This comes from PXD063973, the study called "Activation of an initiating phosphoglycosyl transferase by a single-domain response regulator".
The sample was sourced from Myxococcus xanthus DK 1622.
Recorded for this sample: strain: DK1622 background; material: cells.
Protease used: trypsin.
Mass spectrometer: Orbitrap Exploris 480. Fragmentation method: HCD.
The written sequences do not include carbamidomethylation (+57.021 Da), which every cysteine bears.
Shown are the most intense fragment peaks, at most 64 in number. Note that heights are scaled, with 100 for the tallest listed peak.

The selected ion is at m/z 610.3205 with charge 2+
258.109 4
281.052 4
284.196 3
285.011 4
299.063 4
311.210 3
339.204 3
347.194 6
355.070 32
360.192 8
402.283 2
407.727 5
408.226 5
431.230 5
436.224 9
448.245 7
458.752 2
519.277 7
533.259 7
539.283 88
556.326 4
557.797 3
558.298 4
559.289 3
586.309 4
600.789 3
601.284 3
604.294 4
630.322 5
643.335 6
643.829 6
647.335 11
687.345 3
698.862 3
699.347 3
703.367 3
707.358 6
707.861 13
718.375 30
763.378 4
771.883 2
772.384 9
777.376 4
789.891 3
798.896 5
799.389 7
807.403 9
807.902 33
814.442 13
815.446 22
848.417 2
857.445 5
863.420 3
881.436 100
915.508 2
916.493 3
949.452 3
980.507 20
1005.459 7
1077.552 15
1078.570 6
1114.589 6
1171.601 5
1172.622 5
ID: AAPVYAQATAEK
Probability: 0.99
PTMs: none | Molecular formula: C54H86N14O18 | Calculated mass: 1218.6245 Da | Precursor error: +1.6 ppm | Backbone bonds with an ion: 8 of 11 | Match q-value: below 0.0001 | Source protein: Carboxypeptidase Q (MXAN_0100, Q1DG40) | Protein positions: 42-53 | Taxon: Myxococcus xanthus | Measured neutral mass: 1218.626 Da | Order taken from the database: A10-K12
Assignments: 347.194 [y3], 448.245 [y4], 519.277 [y5], 647.335 [y6], 718.375 [y7], 881.436 [y8], 980.507 [y9], 1077.552 [y10], 539.283 [y10++], 339.204 [b4], 863.420 [y8-H2O], 311.210 [a4], 360.192 [int PVY], 431.230 [int APVY], 559.289 [int PVYAQ], 630.322 [int PVYAQA]